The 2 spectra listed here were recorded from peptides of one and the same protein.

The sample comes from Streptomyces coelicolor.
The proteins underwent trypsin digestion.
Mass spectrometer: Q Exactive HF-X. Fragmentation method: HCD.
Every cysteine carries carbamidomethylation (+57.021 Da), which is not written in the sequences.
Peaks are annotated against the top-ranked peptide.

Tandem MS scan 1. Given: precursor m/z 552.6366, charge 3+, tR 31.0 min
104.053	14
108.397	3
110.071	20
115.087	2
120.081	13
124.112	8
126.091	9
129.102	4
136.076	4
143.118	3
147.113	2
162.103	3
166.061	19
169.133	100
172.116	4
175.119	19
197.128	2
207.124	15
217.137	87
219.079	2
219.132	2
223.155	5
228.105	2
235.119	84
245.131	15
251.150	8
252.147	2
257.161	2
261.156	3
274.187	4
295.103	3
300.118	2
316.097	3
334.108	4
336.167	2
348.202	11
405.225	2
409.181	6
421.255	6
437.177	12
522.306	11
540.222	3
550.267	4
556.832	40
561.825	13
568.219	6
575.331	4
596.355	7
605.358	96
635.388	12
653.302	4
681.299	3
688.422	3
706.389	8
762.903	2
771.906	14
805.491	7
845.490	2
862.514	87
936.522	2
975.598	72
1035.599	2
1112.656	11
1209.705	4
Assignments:
605.358	y(10)++
862.514	y(7)
217.137	a(2)
235.119	int(PH)
975.598	y(8)
556.832	y(9)++
110.071	immonium H
175.119	y(1)
245.131	b(2)
207.124	int(PH-CO)
104.053	immonium M
771.906	y(13)++
120.081	immonium F
437.177	int(SDPH)
635.388	y(5)
1112.656	y(9)
522.306	y(4)
348.202	int(PHL)
126.091	immonium K(ac)-NH3
251.150	int(HL)
706.389	y(12)++
805.491	y(6)
596.355	y(10)-H2O++
421.255	y(3)
223.155	int(HL-CO)
334.108	int(MSD)
575.331	int(PHLGK(ac))
1209.705	y(10)
653.302	a(6)
274.187	y(2)
681.299	b(6)
316.097	int(MSD-H2O)
143.118	immonium K(ac)
257.161	y(2)-NH3
219.079	int(MS)
845.490	y(7)-NH3
762.903	y(13)-H2O++
300.118	int(SDP)
405.225	int(PHLG)
Possible peptides:
- IMSDPHLGK(ac)LTFVR, 0.99

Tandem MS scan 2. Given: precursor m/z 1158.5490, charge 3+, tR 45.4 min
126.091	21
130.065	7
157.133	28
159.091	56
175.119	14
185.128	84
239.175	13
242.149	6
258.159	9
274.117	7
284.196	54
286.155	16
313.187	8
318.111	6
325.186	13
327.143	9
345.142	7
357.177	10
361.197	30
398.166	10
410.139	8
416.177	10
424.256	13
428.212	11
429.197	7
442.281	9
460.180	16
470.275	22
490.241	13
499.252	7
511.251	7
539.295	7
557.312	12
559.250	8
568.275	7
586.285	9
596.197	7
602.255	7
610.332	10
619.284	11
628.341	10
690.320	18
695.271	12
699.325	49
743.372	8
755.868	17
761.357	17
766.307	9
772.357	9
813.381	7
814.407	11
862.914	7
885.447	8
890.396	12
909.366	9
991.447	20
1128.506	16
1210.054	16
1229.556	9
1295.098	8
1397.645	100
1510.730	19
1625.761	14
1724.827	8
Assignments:
1397.645	y(12)
185.128	b(2)
159.091	immonium W
284.196	b(3)
699.325	y(12)++
361.197	y(2)
157.133	a(2)
470.275	b(4)
126.091	immonium K(ac)-NH3
991.447	y(8)
1510.730	y(13)
690.320	y(5)
755.868	y(13)++
761.357	y(6)
1128.506	y(9)
1210.054	y(21)++
460.180	int(WSAD)
286.155	int(VW)
1625.761	y(14)
175.119	y(1)
490.241	y(3)
890.396	y(7)
557.312	b(5)
814.407	b(8)
619.284	y(4)
428.212	int(DAAK(ac))
610.332	b(6)-H2O
357.177	int(K(ac)GE)
628.341	b(6)
442.281	a(4)
1229.556	y(10)
258.159	int(VW-CO)
1724.827	y(15)
410.139	int(MYD)
1295.098	y(22)++
885.447	b(9)
743.372	b(7)
313.187	int(AAK(ac))
813.381	y(14)++
862.914	y(15)++
429.197	int(DVVD)
345.142	int(SADA)
274.117	int(WS)
602.255	y(4)-NH3
539.295	b(5)-H2O
242.149	int(AK(ac))
318.111	int(GEM)
Possible peptides:
- ALVWSADAAK(ac)GEMYDVVDIPATHTEAAEEWR, 0.99

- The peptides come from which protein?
  Elongation factor G 1 (fusA, P40173).

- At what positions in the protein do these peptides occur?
  ALVWSADAAKGEMYDVVDIPATHTEAAEEWR (188-218), IMSDPHLGKLTFVR (329-342).

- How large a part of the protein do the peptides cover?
  6%, that is 45 of 708 residues.